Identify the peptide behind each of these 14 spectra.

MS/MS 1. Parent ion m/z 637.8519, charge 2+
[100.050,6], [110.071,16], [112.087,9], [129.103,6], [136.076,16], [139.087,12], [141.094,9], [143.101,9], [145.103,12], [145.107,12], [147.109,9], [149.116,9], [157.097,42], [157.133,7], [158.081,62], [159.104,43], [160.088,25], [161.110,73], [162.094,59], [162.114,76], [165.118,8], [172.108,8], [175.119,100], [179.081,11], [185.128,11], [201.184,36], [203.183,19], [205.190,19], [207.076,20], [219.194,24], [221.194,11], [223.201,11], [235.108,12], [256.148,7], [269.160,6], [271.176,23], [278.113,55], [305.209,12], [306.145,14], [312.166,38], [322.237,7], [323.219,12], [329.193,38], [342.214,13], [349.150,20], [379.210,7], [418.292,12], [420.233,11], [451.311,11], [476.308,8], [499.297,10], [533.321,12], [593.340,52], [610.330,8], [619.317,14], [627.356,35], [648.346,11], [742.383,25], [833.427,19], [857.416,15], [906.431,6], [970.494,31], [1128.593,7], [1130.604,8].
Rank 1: (itraq8)-LDDQGIPGR
Probability: 99%
Elemental formula: C47[13C]7H91N16[15N]O18
Calculated monoisotopic mass: 1273.6933 Da
Peak identities:
  175.119 y1 +R
  329.193 y3 +PG
  499.297 y5 +GI
  627.356 y6 +Q
  742.383 y7 +D
  857.416 y8 +D
  418.292 b1 +(itraq8)-L
  533.321 b2 +D
  648.346 b3 +D
  833.427 b5 +QG
  312.166 y3-17
  610.330 y6-17
  112.087 imm. R-17
  305.209 cleaved tag

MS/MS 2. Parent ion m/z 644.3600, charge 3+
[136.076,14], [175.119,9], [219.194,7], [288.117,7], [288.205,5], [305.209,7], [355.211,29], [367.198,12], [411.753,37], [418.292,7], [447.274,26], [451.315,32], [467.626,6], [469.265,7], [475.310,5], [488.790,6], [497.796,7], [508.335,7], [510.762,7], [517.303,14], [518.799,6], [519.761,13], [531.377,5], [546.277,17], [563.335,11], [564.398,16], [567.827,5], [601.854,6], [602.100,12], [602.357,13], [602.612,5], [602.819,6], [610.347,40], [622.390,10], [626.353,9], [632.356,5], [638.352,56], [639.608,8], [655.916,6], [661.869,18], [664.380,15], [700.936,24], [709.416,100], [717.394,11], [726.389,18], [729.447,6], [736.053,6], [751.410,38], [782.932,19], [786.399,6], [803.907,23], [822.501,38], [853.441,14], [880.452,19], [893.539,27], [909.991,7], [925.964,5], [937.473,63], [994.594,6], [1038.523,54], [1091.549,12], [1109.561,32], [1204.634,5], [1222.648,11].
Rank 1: (itraq8)-AAYVIATGESTFQIR
Probability: 99%
Elemental formula: C80[13C]7H139N22[15N]O26
Calculated monoisotopic mass: 1930.0467 Da
Peak identities:
  175.119 y1 +R
  288.205 y2 +I
  563.335 y4 +FQ
  664.380 y5 +T
  751.410 y6 +S
  880.452 y7 +E
  937.473 y8 +G
  1038.523 y9 +T
  519.761 y9^2
  1109.561 y10 +A
  1222.648 y11 +I
  610.347 b3 +(itraq8)-AAY
  709.416 b4 +V
  822.501 b5 +I
  893.539 b6 +A
  994.594 b7 +T
  367.198 y6-18^2
  510.762 y9-18^2
  1091.549 y10-18
  546.277 y10-18^2
  1204.634 y11-18
  602.819 y11-18^2
  638.352 precursor-18^3
  288.117 int(TGE)
  136.076 imm. Y

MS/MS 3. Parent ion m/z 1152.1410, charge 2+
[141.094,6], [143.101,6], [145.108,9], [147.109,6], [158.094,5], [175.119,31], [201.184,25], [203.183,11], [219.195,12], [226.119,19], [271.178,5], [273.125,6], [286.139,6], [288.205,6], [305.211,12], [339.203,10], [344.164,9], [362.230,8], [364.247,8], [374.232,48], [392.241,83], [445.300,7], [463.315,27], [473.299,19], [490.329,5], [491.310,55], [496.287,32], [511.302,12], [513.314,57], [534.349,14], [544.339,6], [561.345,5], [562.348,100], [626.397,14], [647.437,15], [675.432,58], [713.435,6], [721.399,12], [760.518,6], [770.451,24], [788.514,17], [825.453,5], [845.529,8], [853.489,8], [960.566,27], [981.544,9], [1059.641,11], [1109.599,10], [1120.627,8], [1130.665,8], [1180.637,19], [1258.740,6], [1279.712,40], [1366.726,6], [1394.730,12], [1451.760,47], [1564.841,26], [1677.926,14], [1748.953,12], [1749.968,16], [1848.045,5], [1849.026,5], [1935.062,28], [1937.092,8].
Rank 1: (itraq8)-SVALLGDVAQQM(ox)GSIPQIR
Probability: 99%
Elemental formula: C92[13C]7H171N28[15N]O31S
Calculated monoisotopic mass: 2302.2622 Da
Peak identities:
  175.119 y1 +R
  288.205 y2 +I
  513.314 y4 +PQ
  626.397 y5 +I
  713.435 y6 +S
  770.451 y7 +G
  392.241 b1 +(itraq8)-S
  491.310 b2 +V
  562.348 b3 +A
  675.432 b4 +L
  788.514 b5 +L
  845.529 b6 +G
  960.566 b7 +D
  1059.641 b8 +V
  1130.665 b9 +A
  1258.740 b10 +Q
  158.094 y1-17
  271.178 y2-17
  496.287 y4-17
  853.489 y8-64
  981.544 y9-64
  1109.599 y10-64
  1180.637 y11-64
  1279.712 y12-64
  1394.730 y13-64
  1451.760 y14-64
  1564.841 y15-64
  1677.926 y16-64
  1748.953 y17-64
  473.299 b2-18
  544.339 b3-18
  364.247 a1
  463.315 a2
  534.349 a3
  647.437 a4
  760.518 a5
  226.119 int(PQ)
  286.139 int(LGD)
  339.203 int(IPQ)
  305.211 cleaved tag
  1749.968 y17-64 isotope

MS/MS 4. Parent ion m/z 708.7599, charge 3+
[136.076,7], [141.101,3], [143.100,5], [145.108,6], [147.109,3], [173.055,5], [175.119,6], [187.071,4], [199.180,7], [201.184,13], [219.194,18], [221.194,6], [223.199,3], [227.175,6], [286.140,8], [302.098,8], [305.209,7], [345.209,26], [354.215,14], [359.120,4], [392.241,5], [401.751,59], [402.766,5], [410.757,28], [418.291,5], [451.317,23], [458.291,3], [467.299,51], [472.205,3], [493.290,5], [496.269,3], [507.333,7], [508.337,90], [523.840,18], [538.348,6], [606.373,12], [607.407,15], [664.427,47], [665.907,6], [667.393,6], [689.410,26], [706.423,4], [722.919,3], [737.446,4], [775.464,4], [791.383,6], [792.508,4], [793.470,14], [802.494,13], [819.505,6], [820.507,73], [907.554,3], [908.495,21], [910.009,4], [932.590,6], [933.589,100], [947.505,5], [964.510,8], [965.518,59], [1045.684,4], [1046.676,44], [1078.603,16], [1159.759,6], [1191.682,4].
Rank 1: (itraq8)-STITILLLGDEGVGK(itraq8)
Probability: 99%
Elemental formula: C81[13C]14H166N22[15N]2O29
Calculated monoisotopic mass: 2123.2663 Da
Peak identities:
  451.317 y1 +K(itraq8)
  508.337 y2 +G
  607.407 y3 +V
  664.427 y4 +G
  793.470 y5 +E
  908.495 y6 +D
  965.518 y7 +G
  1078.603 y8 +L
  1191.682 y9 +L
  392.241 b1 +(itraq8)-S
  493.290 b2 +T
  606.373 b3 +I
  820.507 b5 +TI
  933.589 b6 +L
  1046.676 b7 +L
  1159.759 b8 +L
  775.464 y5-18
  947.505 y7-18
  689.410 b4-18
  802.494 b5-18
  792.508 a5
  173.055 int(GD)
  187.071 int(EG)
  199.180 int(IL-28)
  227.175 int(IL)
  286.140 int(LGD)
  302.098 int(GDE)
  359.120 int(GDEG)
  305.209 cleaved tag

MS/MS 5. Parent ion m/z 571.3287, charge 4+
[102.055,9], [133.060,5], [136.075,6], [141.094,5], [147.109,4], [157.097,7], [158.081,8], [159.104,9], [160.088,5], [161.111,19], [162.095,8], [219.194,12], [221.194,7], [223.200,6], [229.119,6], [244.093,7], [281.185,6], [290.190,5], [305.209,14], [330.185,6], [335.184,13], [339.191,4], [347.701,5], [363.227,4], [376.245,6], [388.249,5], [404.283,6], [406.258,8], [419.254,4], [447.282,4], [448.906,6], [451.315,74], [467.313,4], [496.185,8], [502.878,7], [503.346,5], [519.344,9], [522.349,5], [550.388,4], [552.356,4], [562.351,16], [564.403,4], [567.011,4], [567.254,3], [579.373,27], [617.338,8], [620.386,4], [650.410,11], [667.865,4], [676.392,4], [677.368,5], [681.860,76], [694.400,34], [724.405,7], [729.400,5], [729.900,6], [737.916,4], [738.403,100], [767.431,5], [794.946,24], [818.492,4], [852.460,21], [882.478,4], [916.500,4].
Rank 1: (itraq8)-TLTEAERQELIDQK(itraq8)
Probability: 99%
Elemental formula: C84[13C]14H168N26[15N]2O33
Calculated monoisotopic mass: 2281.2739 Da
Peak identities:
  451.315 y1 +K(itraq8)
  579.373 y2 +Q
  290.190 y2^2
  694.400 y3 +D
  347.701 y3^2
  767.431 y10^2
  882.478 y12^2 +TE
  406.258 b1 +(itraq8)-T
  519.344 b2 +L
  620.386 b3 +T
  617.338 b8^2
  681.860 b9^2 +E
  738.403 b10^2 +L
  794.946 b11^2 +I
  852.460 b12^2 +D
  916.500 b13^2 +Q
  562.351 y2-17
  676.392 y3-18
  677.368 y3-17
  339.191 y3-17^2
  729.400 b10-18^2
  729.900 b10-17^2
  229.119 int(ID)
  244.093 int(DQ)
  102.055 imm. E
  305.209 cleaved tag

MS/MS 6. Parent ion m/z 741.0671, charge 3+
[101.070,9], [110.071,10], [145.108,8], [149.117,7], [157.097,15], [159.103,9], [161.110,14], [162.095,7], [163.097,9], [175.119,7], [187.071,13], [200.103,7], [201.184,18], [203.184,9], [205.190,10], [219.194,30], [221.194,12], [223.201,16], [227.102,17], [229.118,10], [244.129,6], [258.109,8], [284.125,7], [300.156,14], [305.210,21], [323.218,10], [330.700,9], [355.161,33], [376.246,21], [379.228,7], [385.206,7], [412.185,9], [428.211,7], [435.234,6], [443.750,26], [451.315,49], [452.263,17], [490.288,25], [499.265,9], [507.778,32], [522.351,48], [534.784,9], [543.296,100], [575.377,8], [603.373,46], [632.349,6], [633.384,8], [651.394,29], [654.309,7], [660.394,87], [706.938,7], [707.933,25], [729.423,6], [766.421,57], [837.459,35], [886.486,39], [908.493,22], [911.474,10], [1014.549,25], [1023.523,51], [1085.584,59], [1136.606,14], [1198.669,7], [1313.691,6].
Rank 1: (itraq8)-ANLGPEQAIDAADEAK(itraq8)
Probability: 99%
Elemental formula: C81[13C]14H157N25[15N]2O33
Calculated monoisotopic mass: 2220.1847 Da
Peak identities:
  451.315 y1 +K(itraq8)
  522.351 y2 +A
  651.394 y3 +E
  766.421 y4 +D
  837.459 y5 +A
  908.493 y6 +A
  1023.523 y7 +D
  1136.606 y8 +I
  376.246 b1 +(itraq8)-A
  490.288 b2 +N
  603.373 b3 +L
  660.394 b4 +G
  886.486 b6 +PE
  1014.549 b7 +Q
  1085.584 b8 +A
  1198.669 b9 +I
  1313.691 b10 +D
  633.384 y3-18
  575.377 a3
  187.071 int(DA)
  200.103 int(QA)
  227.102 int(PE)
  229.118 int(ID)
  258.109 int(EQ)
  284.125 int(GPE)
  300.156 int(AID)
  355.161 int(PEQ)
  428.211 int(QAID)
  654.309 int(PEQAID)
  101.070 imm. Q
  305.210 cleaved tag

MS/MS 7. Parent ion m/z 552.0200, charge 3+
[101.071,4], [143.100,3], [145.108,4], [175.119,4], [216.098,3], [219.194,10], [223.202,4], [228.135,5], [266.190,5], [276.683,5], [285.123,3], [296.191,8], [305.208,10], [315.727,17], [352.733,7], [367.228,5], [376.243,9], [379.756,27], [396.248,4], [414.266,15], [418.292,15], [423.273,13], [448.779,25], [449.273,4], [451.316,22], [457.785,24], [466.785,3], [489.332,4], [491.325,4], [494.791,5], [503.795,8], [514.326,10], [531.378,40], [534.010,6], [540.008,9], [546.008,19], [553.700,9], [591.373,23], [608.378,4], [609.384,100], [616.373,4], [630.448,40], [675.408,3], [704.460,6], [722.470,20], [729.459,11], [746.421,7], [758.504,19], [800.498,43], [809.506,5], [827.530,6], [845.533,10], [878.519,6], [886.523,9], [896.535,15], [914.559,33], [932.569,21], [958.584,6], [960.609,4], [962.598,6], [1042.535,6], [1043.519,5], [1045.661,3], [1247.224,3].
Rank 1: (itraq8)-LLVQSSLGTK(itraq8)
Probability: 99%
Elemental formula: C60[13C]14H132N18[15N]2O21
Calculated monoisotopic mass: 1653.0286 Da
Peak identities:
  451.316 y1 +K(itraq8)
  276.683 y2^2 +T
  609.384 y3 +G
  722.470 y4 +L
  809.506 y5 +S
  896.535 y6 +S
  418.292 b1 +(itraq8)-L
  531.378 b2 +L
  630.448 b3 +V
  758.504 b4 +Q
  845.533 b5 +S
  932.569 b6 +S
  1045.661 b7 +L
  591.373 y3-18
  296.191 y3-18^2
  704.460 y4-18
  352.733 y4-18^2
  396.248 y5-18^2
  878.519 y6-18
  503.795 y7-18^2
  827.530 b5-18
  914.559 b6-18
  546.008 precursor-18^3
  216.098 int(QS)
  228.135 int(VQ)
  101.071 imm. Q

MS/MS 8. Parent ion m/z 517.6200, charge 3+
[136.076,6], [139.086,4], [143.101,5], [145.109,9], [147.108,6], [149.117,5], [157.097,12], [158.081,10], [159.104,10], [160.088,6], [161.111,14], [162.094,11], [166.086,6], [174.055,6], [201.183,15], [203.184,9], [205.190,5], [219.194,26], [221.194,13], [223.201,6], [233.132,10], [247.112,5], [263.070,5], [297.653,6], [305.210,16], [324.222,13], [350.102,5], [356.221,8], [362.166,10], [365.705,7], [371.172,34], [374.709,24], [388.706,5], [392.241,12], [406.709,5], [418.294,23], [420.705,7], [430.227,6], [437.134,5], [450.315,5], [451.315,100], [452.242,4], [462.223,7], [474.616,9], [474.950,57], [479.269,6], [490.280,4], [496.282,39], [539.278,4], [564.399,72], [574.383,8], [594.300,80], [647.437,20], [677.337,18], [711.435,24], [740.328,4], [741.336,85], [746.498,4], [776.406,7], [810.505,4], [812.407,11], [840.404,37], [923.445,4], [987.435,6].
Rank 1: (itraq8)-SSDM(ox)VM(ox)LK(itraq8)
Probability: 99%
Elemental formula: C51[13C]14H115N15[15N]2O21S2
Calculated monoisotopic mass: 1549.8305 Da
Peak identities:
  451.315 y1 +K(itraq8)
  564.399 y2 +L
  711.435 y3 +M(ox)
  356.221 y3^2
  810.505 y4 +V
  392.241 b1 +(itraq8)-S
  479.269 b2 +S
  594.300 b3 +D
  741.336 b4 +M(ox)
  840.404 b5 +V
  987.435 b6 +M(ox)
  647.437 y3-64
  324.222 y3-64^2
  677.337 b4-64
  776.406 b5-64
  923.445 b6-64
  812.407 a5
  496.282 precursor-64^3
  247.112 int(M(ox)V)
  263.070 int(DM(ox))
  350.102 int(SDM(ox))
  305.210 cleaved tag

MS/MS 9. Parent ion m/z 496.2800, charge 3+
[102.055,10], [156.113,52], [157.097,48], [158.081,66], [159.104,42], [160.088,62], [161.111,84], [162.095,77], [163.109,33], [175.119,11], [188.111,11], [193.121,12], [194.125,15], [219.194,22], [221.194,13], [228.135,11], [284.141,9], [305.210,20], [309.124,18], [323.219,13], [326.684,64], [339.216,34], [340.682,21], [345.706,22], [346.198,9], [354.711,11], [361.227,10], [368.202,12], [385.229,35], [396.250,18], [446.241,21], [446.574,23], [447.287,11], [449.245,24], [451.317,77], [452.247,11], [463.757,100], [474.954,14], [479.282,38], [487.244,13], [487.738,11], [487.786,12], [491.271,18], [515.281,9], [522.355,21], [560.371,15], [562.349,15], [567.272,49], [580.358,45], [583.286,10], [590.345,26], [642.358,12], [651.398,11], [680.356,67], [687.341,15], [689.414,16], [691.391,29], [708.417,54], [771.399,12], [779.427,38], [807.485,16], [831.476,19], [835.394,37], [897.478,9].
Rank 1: (itraq8)-M(ox)DIVQEK(itraq8)
Probability: 90%
Elemental formula: C50[13C]14H111N15[15N]2O20S
Calculated monoisotopic mass: 1485.8322 Da
Peak identities:
  451.317 y1 +K(itraq8)
  580.358 y2 +E
  708.417 y3 +Q
  354.711 y3^2
  807.485 y4 +V
  452.247 b1 +(itraq8)-M(ox)
  567.272 b2 +D
  680.356 b3 +I
  779.427 b4 +V
  562.349 y2-18
  691.391 y3-17
  345.706 y3-18^2
  346.198 y3-17^2
  474.954 precursor-64^3
  102.055 imm. E
  305.210 cleaved tag

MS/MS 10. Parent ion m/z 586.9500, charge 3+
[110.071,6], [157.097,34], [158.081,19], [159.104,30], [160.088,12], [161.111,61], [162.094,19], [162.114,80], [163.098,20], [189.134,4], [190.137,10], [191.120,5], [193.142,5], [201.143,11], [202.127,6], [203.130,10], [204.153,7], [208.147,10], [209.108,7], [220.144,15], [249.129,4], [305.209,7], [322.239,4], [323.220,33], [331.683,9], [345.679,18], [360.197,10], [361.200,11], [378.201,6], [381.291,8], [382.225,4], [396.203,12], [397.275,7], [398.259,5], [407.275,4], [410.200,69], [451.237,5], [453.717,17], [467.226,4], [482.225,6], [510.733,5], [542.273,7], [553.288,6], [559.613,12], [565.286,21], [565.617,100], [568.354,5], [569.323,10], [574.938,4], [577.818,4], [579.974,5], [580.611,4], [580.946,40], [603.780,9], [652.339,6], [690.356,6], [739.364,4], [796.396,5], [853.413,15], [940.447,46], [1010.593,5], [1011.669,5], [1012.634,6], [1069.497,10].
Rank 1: (itraq8)-TM(ox)HESGGSGSIGYR
Probability: 99%
Elemental formula: C65[13C]7H115N22[15N]O26S
Calculated monoisotopic mass: 1757.8310 Da
Peak identities:
  652.339 y6
  739.364 y7 +S
  796.396 y8 +G
  853.413 y9 +G
  940.447 y10 +S
  1069.497 y11 +E
  603.780 y12^2 +H
  553.288 b2 +(itraq8)-TM(ox)
  690.356 b3 +H
  345.679 b3^2
  410.200 b4^2 +E
  453.717 b5^2 +S
  482.225 b6^2 +G
  510.733 b7^2 +G
  565.617 precursor-64^3
  580.946 precursor-18^3
  110.071 imm. H
  305.209 cleaved tag

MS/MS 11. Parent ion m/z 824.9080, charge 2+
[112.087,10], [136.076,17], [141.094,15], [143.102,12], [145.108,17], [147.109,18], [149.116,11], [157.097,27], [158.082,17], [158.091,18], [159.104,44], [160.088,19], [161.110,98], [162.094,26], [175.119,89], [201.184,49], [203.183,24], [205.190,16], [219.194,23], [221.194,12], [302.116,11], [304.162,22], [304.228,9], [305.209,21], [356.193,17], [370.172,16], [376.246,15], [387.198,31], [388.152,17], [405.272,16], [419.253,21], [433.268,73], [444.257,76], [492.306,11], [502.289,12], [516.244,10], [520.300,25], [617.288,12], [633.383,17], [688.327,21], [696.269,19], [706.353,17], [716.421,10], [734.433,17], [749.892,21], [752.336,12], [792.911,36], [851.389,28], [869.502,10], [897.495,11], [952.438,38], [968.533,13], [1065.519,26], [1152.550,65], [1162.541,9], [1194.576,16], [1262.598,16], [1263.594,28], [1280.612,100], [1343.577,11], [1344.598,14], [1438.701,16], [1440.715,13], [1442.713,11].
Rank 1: (itraq8)-QSLTYATEM(ox)ER
Probability: 99%
Elemental formula: C62[13C]7H113N18[15N]O25S
Calculated monoisotopic mass: 1647.8081 Da
Peak identities:
  175.119 y1 +R
  304.162 y2 +E
  752.336 y6
  433.268 b1 +(itraq8)-Q
  520.300 b2 +S
  633.383 b3 +L
  734.433 b4 +T
  897.495 b5 +Y
  968.533 b6 +A
  158.091 y1-17
  387.198 y3-64
  617.288 y5-64
  688.327 y6-64
  851.389 y7-64
  952.438 y8-64
  1065.519 y9-64
  1152.550 y10-64
  502.289 b2-18
  716.421 b4-18
  405.272 a1
  492.306 a2
  869.502 a5
  792.911 precursor-64^2
  112.087 imm. R-17
  136.076 imm. Y
  305.209 cleaved tag

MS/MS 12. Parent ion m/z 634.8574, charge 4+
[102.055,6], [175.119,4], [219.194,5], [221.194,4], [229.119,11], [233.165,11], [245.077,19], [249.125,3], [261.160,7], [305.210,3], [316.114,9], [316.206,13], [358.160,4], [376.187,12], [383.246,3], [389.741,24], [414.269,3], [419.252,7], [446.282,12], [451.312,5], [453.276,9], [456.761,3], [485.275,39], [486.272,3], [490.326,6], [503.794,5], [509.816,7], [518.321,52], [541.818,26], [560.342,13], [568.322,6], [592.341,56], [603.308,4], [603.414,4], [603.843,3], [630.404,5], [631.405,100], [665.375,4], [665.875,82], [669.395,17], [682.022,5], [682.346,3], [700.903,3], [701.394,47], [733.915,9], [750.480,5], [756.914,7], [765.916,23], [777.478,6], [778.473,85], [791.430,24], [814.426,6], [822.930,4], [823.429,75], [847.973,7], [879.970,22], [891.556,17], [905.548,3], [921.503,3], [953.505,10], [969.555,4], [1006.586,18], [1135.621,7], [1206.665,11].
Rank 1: (itraq8)-GGVLFIDEAFTLGM(ox)ASK(itraq8)R
Probability: 99%
Elemental formula: C100[13C]14H186N28[15N]2O32S
Calculated monoisotopic mass: 2535.3981 Da
Peak identities:
  175.119 y1 +R
  383.246 y4^2 +ASK(itraq8)
  456.761 y5^2 +M(ox)
  485.275 y6^2 +G
  541.818 y7^2 +L
  592.341 y8^2 +T
  665.875 y9^2 +F
  701.394 y10^2 +A
  765.916 y11^2 +E
  823.429 y12^2 +D
  879.970 y13^2 +I
  953.505 y14^2 +F
  419.252 b2 +(itraq8)-GG
  518.321 b3 +V
  631.405 b4 +L
  778.473 b5 +F
  891.556 b6 +I
  1006.586 b7 +D
  1135.621 b8 +E
  1206.665 b9 +A
  905.548 y6-64
  453.276 y6-64^2
  509.816 y7-64^2
  560.342 y8-64^2
  669.395 y10-64^2
  733.915 y11-64^2
  756.914 y11-18^2
  791.430 y12-64^2
  814.426 y12-18^2
  847.973 y13-64^2
  921.503 y14-64^2
  490.326 a3
  603.414 a4
  750.480 a5
  229.119 int(ID)
  233.165 int(LF-28)
  245.077 int(DE)
  249.125 int(FT)
  261.160 int(LF)
  316.114 int(DEA)
  358.160 int(IDE)
  376.187 int(FID)
  102.055 imm. E
  305.210 cleaved tag

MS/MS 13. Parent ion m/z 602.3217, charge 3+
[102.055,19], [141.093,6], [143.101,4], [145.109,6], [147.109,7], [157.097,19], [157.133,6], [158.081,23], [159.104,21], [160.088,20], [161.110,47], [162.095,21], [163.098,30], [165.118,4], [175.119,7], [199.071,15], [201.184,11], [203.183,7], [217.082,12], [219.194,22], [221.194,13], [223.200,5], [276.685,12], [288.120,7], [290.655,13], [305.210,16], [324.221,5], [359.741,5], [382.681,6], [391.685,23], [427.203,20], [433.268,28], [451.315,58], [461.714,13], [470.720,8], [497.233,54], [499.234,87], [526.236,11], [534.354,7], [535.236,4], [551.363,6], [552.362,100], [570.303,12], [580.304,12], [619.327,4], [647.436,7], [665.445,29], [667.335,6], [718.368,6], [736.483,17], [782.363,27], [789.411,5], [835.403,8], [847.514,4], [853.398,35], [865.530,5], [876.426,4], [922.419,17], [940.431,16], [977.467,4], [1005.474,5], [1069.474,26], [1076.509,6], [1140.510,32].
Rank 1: (itraq8)-QM(ox)SDASEALTK(itraq8)
Probability: 99%
Elemental formula: C61[13C]14H129N19[15N]2O27S
Calculated monoisotopic mass: 1803.9498 Da
Peak identities:
  451.315 y1 +K(itraq8)
  552.362 y2 +T
  276.685 y2^2
  665.445 y3 +L
  736.483 y4 +A
  865.530 y5 +E
  433.268 b1 +(itraq8)-Q
  580.304 b2 +M(ox)
  667.335 b3 +S
  782.363 b4 +D
  853.398 b5 +A
  940.431 b6 +S
  1069.474 b7 +E
  1140.510 b8 +A
  534.354 y2-18
  647.436 y3-18
  324.221 y3-18^2
  359.741 y4-18^2
  847.514 y5-18
  718.368 b4-64
  876.426 b6-64
  922.419 b6-18
  1005.474 b7-64
  1076.509 b8-64
  199.071 int(SE-18)
  217.082 int(SE)
  288.120 int(ASE)
  102.055 imm. E
  305.210 cleaved tag

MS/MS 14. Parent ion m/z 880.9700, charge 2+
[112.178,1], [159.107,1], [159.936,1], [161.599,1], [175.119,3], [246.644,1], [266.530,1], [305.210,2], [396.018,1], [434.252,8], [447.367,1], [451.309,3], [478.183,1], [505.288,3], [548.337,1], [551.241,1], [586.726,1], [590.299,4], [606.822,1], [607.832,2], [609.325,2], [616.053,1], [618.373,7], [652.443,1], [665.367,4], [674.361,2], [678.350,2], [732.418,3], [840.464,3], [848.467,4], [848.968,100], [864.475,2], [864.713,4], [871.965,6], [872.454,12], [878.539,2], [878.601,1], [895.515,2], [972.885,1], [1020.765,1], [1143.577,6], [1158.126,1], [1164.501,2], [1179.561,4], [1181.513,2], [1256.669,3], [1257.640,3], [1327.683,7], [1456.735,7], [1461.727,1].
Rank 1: (itraq8)-EALNFGFSGVM(ox)LR
Probability: 99%
Elemental formula: C72[13C]7H125N20[15N]O22S
Calculated monoisotopic mass: 1759.9234 Da
Peak identities:
  175.119 y1 +R
  678.350 y6
  1143.577 y10
  1256.669 y11 +L
  1327.683 y12 +A
  434.252 b1 +(itraq8)-E
  505.288 b2 +A
  618.373 b3 +L
  732.418 b4 +N
  1456.735 b11-17
  848.968 precursor-64^2
  871.965 precursor-18^2
  872.454 precursor-17^2
  305.210 cleaved tag

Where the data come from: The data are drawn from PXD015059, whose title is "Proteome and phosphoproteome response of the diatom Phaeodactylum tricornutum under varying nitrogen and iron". This one is from Phaeodactylum tricornutum. The proteins had been digested by trypsin. The data come from LTQ Orbitrap Velos.